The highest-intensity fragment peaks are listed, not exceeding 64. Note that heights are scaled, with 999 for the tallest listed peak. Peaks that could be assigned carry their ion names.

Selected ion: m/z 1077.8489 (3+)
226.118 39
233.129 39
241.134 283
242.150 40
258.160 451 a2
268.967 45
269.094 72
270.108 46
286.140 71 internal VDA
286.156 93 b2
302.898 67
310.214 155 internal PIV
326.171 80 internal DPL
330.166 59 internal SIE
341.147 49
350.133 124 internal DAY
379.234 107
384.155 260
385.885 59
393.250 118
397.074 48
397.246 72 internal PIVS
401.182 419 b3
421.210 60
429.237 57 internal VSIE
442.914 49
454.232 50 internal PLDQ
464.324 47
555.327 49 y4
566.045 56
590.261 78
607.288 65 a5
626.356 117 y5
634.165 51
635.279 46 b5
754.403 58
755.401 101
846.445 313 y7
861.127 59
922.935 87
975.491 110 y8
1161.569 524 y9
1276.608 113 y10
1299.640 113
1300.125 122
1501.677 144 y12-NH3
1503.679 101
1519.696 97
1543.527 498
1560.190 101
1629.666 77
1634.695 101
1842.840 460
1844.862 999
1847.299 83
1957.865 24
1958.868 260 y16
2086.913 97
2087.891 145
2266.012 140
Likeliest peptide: WVDAYPIVSIEDPLDQNDWEGYAH(cam)ITK, 35%
Neutral mass: 3230.525 Da

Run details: Conditions of this sample: organism: Treponema phagedenis; material: cell pellet. Protein digestion was performed with trypsin. For these measurements the instrument was Q Exactive.